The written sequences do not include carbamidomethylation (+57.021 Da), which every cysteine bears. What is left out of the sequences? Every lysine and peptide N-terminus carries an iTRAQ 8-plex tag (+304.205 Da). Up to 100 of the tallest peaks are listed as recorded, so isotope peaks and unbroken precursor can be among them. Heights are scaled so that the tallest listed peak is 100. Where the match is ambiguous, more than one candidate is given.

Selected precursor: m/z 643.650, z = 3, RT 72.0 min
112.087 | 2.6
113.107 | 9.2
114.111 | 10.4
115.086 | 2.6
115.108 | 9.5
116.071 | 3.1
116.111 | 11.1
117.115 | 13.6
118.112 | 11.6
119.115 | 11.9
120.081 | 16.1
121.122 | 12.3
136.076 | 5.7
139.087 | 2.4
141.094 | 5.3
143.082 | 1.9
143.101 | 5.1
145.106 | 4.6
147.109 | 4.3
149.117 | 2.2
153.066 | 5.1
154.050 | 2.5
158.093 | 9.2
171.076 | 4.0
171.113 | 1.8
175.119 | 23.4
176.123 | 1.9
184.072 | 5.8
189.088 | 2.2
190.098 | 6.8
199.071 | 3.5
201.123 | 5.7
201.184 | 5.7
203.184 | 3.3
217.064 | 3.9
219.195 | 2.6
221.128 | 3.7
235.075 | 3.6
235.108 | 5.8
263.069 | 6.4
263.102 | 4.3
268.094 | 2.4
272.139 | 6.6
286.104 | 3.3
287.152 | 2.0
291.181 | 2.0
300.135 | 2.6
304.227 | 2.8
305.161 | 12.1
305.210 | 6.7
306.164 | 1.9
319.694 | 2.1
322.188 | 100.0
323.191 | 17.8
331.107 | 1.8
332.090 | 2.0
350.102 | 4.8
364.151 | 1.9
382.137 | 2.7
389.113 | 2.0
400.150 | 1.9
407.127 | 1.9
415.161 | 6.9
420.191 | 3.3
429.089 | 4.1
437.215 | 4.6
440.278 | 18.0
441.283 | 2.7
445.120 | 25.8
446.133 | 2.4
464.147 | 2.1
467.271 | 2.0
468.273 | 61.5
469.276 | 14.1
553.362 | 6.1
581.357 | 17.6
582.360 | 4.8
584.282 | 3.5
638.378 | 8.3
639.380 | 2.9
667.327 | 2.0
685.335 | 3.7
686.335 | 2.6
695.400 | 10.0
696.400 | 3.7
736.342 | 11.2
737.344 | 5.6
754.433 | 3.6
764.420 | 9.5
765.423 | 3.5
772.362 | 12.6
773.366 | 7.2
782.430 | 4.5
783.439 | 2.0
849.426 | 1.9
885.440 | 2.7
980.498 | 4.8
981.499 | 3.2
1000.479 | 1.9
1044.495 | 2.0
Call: YLGGSM[+15.9949]DLSTFDFR (confidence 0.99)
PTMs: oxidation on M6 | Formula: C79[13C]7H129N20[15N]O27S | Calculated mass: 1927.9293 Da | Bond coverage: 13 of 13
Labelled peaks: imm R-17 (112.087); reporter ion (113.107); reporter ion (114.111); reporter ion (115.108); reporter ion (116.111); reporter ion (117.115); reporter ion (118.112); reporter ion (119.115); reporter ion (121.122); imm Y (136.076); y1-17 (158.093); internal ST-18 (171.076); internal LG (171.113); y1 (175.119); y1 isotope (176.123); internal ST (189.088); internal LS (201.123); internal SM[+15.9949]-18 (217.064); internal SM[+15.9949] (235.075); internal FD-28 (235.108); internal M[+15.9949]D (263.069); internal FD (263.102); y2-17 (305.161); intact tag (305.210); y2-17 isotope (306.164); y2 (322.188); y2 isotope (323.191); internal SM[+15.9949]D-18 (332.090); internal SM[+15.9949]D (350.102); internal TFD (364.151); internal GSM[+15.9949]D (407.127); y3-17 (420.191); y3 (437.215); a1 (440.278); a1 isotope (441.283); b1 (468.273); b1 isotope (469.276); a2 (553.362); b2 (581.357); b2 isotope (582.360); y4 (584.282); b3 (638.378); b3 isotope (639.380); y5-18 (667.327); y5 (685.335); y5 isotope (686.335); b4 (695.400); b4 isotope (696.400); a5 (754.433); b5-18 (764.420); b5-18 isotope (765.423); y6 (772.362); y6 isotope (773.366); b5 (782.430); b5 isotope (783.439); y7 (885.440); b7-64 (980.498); b7-64 isotope (981.499); y8 (1000.479); b7 (1044.495)

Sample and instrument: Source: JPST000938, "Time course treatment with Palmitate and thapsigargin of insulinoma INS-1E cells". The sample was prepared from Rattus rattus. Sample details: material: INS-1E insulinoma cells; strain: INS-1E. Proteins were proteolysed with trypsin. Spectra were recorded on LTQ Orbitrap Velos using HCD fragmentation.